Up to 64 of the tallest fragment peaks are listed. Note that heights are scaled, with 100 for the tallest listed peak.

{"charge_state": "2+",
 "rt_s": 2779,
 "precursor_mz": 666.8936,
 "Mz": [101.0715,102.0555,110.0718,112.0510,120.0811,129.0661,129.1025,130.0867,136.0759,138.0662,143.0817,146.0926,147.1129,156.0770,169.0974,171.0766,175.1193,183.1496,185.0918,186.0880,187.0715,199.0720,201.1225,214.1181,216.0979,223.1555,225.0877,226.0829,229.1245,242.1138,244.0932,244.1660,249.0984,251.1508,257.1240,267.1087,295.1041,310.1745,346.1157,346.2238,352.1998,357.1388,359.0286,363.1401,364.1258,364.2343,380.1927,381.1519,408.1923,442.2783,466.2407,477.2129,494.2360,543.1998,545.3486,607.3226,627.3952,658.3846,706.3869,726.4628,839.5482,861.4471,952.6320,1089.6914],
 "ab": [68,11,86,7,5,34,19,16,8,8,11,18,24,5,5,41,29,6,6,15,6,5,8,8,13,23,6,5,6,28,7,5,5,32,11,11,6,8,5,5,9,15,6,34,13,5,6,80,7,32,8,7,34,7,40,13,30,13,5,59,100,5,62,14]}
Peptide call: NEHLIVK[Carbamidomethyl]GPIR
Conf.: 75%
Neutral mass: 1331.773 Da
Explained peaks:
mz,ion
175.12,y1
442.28,y4
627.40,y5
726.46,y6
839.55,y7
952.63,y8
1089.69,y9
545.35,y9^2
244.09,b2
381.15,b3
494.24,b4
607.32,b5
706.39,b6
226.08,b2-H2O
363.14,b3-H2O
364.13,b3-NH3
477.21,b4-NH3
216.10,a2
466.24,a4
658.38,prec-NH3^2
223.16,internal HL-CO
249.10,internal EH-H2O
251.15,internal HL
267.11,internal EH
364.23,internal HLI
380.19,internal EHL
102.06,immonium E
110.07,immonium H

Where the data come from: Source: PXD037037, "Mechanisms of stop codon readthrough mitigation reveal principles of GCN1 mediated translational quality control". Organisms in this study: Caenorhabditis elegans and Homo sapiens. The enzyme used for digestion was trypsin. Fragment spectra were generated by HCD and measured on Q Exactive HF.